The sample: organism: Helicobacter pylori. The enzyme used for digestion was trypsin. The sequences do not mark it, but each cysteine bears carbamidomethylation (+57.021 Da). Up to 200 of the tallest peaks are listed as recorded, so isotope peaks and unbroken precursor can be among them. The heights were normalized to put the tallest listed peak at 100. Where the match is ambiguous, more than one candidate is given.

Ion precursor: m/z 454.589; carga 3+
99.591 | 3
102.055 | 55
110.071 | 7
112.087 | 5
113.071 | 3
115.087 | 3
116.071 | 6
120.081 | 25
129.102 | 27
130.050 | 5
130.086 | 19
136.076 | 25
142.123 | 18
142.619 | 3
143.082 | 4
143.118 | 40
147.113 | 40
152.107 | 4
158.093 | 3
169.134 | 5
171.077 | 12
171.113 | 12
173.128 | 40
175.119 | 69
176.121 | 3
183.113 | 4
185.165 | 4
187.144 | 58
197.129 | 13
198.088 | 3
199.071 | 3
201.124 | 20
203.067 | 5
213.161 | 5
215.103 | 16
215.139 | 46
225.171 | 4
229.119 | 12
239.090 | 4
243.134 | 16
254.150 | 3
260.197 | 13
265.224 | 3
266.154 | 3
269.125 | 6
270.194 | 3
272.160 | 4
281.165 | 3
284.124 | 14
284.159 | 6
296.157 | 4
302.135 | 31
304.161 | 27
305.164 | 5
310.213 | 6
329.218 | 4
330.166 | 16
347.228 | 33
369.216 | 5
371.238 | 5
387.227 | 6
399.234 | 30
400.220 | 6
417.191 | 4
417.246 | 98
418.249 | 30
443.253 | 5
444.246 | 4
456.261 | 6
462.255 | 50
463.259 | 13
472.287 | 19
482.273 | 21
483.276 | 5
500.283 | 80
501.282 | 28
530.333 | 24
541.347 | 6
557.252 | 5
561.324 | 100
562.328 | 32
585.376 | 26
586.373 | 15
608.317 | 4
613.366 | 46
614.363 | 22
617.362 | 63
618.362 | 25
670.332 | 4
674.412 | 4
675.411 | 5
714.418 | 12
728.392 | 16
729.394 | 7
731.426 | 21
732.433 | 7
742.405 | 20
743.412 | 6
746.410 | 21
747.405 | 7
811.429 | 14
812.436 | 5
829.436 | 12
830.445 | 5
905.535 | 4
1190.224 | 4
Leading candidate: LTLDSTGIVDSIK 0.99
Calculated mass: 1360.7450 Da; Explained intensity: 31%; Cleavages seen: 9 of 12; Precursor neutral mass: 1360.745 Da; Residues the ladder does not order: L1-T2, L3-D4, S5-T6
Marked peaks:
ion	m/z
y1-H2O	129.102
y1-NH3	130.086
y1	147.113
a2	187.144
b2-H2O	197.129
b2	215.139
y2	260.197
y5-H2O++	272.160
y5++	281.165
int(VDS-H2O)	284.124
int(VDS)	302.135
b3-H2O	310.213
y3-H2O	329.218
int(TLD)	330.166
y3	347.228
b4	443.253
y4-H2O	444.246
y4	462.255
y4 13C	463.259
y5	561.324
y5 13C	562.328
y6	674.412
y7	731.426
y7 13C	732.433
Likely co-fragmented peptide: RLETLESILER [z=3] - y1 175.119, b2 270.194, y2 304.161, b3 399.234, y3 417.246, b4 500.283, y4 530.333, b5 613.366, y5 617.362, b6 742.405, b7 829.436